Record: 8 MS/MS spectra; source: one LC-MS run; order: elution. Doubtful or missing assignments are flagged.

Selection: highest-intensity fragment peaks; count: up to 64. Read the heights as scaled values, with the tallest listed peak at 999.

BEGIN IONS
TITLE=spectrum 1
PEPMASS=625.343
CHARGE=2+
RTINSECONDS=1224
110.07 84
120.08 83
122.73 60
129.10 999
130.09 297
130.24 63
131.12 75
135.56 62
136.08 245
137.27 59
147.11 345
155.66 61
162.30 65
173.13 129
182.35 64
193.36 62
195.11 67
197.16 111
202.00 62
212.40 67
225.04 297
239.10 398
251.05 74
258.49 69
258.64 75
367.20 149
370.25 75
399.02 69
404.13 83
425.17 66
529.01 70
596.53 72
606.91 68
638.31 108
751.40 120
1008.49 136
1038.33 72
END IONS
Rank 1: KLQELAAEGYK [very strong]
Taxon: Mus musculus
Observed mass: 1248.671 Da
Assigned peaks: y1-H2O at 129.10 | y1-NH3 at 130.09 | immonium Y at 136.08 | y1 at 147.11 | y3 at 367.20 | b3 at 370.25 | y6 at 638.31 | y7 at 751.40 | y9 at 1008.49

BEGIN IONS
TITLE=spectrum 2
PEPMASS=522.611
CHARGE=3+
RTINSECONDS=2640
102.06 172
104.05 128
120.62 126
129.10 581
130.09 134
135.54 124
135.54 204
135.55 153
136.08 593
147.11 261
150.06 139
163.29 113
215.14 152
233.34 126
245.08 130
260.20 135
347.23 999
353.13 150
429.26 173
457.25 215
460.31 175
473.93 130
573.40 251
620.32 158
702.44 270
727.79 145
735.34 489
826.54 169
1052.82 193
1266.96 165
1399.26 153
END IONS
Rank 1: VRNSYDEEIISLK [very strong]
Taxon: Mus musculus
Observed mass: 1564.811 Da
Assigned peaks: immonium E at 102.06 | y1-H2O at 129.10 | y1-NH3 at 130.09 | immonium Y at 136.08 | y1 at 147.11 | int(DE) at 245.08 | y2 at 260.20 | y3 at 347.23 | a4 at 429.26 | b4 at 457.25 | y4 at 460.31 | y5 at 573.40 | b5 at 620.32 | y6 at 702.44 | b6 at 735.34

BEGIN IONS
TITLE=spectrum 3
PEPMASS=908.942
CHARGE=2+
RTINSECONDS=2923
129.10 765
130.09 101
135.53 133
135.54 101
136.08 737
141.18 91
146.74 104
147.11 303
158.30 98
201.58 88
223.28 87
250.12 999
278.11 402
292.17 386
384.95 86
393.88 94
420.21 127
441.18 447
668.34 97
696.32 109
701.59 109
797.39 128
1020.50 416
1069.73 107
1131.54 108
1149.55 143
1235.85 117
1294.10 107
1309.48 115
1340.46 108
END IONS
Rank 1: NYYKVEPLNFEGSEK [very strong]
Taxon: Mus musculus
Observed mass: 1815.869 Da
Assigned peaks: y1-H2O at 129.10 | y1-NH3 at 130.09 | immonium Y at 136.08 | y1 at 147.11 | a2 at 250.12 | b2 at 278.11 | int(YK) at 292.17 | y4 at 420.21 | b3 at 441.18 | b5 at 668.34 | y6 at 696.32 | b6 at 797.39 | y9 at 1020.50 | y10-H2O at 1131.54 | y10 at 1149.55

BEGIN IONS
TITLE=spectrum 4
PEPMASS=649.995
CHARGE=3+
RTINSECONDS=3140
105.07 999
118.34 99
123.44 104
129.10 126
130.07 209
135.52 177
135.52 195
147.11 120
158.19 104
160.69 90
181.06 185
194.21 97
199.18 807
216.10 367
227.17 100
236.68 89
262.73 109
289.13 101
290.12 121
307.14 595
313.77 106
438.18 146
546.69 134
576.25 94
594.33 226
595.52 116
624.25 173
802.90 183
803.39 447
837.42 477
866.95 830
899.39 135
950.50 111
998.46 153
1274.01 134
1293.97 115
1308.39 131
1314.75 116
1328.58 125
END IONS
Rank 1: SQPERDWVLNEFRSGK [strong]
Taxon: Mus musculus
Observed mass: 1946.963 Da
Assigned peaks: y1-H2O at 129.10 | y1 at 147.11 | b2 at 216.10 | y5 at 594.33 | y7 at 837.42 | y14 2+ at 866.95 | b7 at 899.39 | y8 at 950.50 | b8 at 998.46

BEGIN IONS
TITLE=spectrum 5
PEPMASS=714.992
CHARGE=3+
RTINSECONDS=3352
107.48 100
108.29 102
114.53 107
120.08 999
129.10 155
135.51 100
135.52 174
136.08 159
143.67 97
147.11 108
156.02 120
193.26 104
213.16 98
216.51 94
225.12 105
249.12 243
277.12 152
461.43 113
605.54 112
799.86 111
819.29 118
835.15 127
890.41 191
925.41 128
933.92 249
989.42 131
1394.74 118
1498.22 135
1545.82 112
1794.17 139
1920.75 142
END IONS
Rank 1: FESPEVAERAC(+57.02)RMMNGMK [weak]
Observed mass: 2141.954 Da
Assigned peaks: immonium F at 120.08 | y1-H2O at 129.10 | y1 at 147.11 | y4 2+ at 225.12 | a2 at 249.12 | b2 at 277.12 | y15 2+ at 890.41 | y16-NH3 2+ at 925.41 | y16 2+ at 933.92

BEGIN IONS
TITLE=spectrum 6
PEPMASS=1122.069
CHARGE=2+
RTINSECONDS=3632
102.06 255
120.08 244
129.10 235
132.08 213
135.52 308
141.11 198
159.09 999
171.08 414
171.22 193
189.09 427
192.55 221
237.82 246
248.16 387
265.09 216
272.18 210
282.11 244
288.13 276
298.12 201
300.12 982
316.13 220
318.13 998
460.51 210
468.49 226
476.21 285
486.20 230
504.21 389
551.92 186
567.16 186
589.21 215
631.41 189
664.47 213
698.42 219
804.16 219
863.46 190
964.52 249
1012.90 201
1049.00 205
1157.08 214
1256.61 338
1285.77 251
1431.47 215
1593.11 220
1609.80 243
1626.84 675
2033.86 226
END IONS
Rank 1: TSEWIGTLVEQHRETLDTK [strong]
Observed mass: 2242.123 Da
Assigned peaks: immonium E at 102.06 | y1-H2O at 129.10 | immonium W at 159.09 | b2-H2O at 171.08 | b2 at 189.09 | y2 at 248.16 | int(EW-CO) at 288.13 | int(EW-H2O) at 298.12 | b3-H2O at 300.12 | int(EW) at 316.13 | b3 at 318.13 | a4 at 476.21 | b4-H2O at 486.20 | b4 at 504.21 | y10 at 1256.61 | y14 at 1626.84

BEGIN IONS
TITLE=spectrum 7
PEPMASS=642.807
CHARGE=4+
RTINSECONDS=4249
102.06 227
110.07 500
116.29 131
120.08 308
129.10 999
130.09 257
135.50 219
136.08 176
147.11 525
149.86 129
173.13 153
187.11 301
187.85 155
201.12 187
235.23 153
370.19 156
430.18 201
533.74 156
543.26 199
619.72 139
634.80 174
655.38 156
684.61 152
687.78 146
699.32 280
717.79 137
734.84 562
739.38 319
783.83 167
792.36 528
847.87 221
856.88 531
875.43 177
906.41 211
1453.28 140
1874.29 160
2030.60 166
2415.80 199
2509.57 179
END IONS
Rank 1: IPTAC(+57.02)ITVEDAEMMSRMASRGNK [strong]
Taxon: Mus musculus
Observed mass: 2567.199 Da
Assigned peaks: immonium E at 102.06 | y1-H2O at 129.10 | y1-NH3 at 130.09 | y1 at 147.11 | int(TV-CO) at 173.13 | int(TV) at 201.12 | int(PTAC(+57.02)) at 430.18 | b5 at 543.26 | y11 2+ at 634.80 | y12 2+ at 699.32 | y13 2+ at 734.84 | b7-H2O at 739.38 | y14 2+ at 792.36 | y15-H2O 2+ at 847.87 | y15 2+ at 856.88 | y16 2+ at 906.41

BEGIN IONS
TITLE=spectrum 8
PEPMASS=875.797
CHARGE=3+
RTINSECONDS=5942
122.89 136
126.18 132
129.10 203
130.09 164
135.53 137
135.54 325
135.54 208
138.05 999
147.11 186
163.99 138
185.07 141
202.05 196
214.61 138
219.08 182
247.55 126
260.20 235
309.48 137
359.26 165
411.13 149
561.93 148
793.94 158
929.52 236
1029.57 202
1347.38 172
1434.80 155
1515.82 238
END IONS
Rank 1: AM(+15.99)TTFLSTLGAQC(+57.02)VIASRNIDVLK [strong]
Taxon: Mus musculus
Observed mass: 2624.369 Da
Assigned peaks: y1-H2O at 129.10 | y1-NH3 at 130.09 | y1 at 147.11 | b2 at 219.08 | y2 at 260.20 | y3 at 359.26 | y14 2+ at 793.94 | y17 2+ at 929.52 | y19 2+ at 1029.57 | y13 at 1515.82

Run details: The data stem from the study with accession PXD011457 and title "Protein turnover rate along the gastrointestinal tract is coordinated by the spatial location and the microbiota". Biological source: Mus musculus. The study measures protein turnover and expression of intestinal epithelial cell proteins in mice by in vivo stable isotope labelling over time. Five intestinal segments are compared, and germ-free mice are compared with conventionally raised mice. enzyme=trypsin. Note that fragmentation was by HCD.